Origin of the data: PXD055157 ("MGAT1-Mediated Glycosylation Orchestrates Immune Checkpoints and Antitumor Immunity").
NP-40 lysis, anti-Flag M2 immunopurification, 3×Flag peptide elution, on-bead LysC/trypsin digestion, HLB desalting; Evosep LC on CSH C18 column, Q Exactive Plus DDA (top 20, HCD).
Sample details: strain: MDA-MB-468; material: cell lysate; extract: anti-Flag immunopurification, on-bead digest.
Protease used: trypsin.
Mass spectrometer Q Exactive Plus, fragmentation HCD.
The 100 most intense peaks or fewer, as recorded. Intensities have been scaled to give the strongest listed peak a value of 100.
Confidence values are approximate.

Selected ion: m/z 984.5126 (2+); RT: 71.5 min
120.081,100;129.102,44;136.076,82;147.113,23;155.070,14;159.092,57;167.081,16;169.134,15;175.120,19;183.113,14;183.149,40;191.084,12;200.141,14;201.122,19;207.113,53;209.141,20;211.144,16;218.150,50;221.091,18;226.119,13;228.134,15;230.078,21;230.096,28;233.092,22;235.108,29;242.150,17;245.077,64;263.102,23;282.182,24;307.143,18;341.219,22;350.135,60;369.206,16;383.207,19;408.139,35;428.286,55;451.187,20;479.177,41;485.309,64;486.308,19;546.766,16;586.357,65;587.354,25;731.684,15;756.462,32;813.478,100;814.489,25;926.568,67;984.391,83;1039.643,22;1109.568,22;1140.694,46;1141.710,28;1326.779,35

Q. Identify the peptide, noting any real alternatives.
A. {"SFDEYWTLIGGITGPIAK": 0.99}

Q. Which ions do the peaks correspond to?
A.
ion	m/z
y1 +K	147.11
y2 +A	218.15
y4 +PI	428.29
y5 +G	485.31
y6 +T	586.36
y8 +GI	756.46
y9 +G	813.48
y10 +I	926.57
y11 +L	1039.64
y12 +T	1140.69
y13 +W	1326.78
b2 +SF	235.11
b3 +D	350.14
b4 +E	479.18
y1-18	129.10
y2-18	200.14
y2-17	201.12
a2	207.11
internal PI-28	183.15
internal PI	211.14
internal IGG	228.13
internal DE	245.08
internal FD	263.10
internal PIA	282.18
internal LIGG	341.22
internal DEY	408.14
imm F	120.08
imm Y	136.08
imm W	159.09
y5 iso1	486.31
y9 iso1	814.49

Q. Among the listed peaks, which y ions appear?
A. y1, y2, y4, y5, y6, y8, y9, y10, y11, y12 and y13.

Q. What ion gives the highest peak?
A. m/z 120.081 represents imm F, namely the immonium ion of phenylalanine.

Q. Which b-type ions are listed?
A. b2, b3 and b4.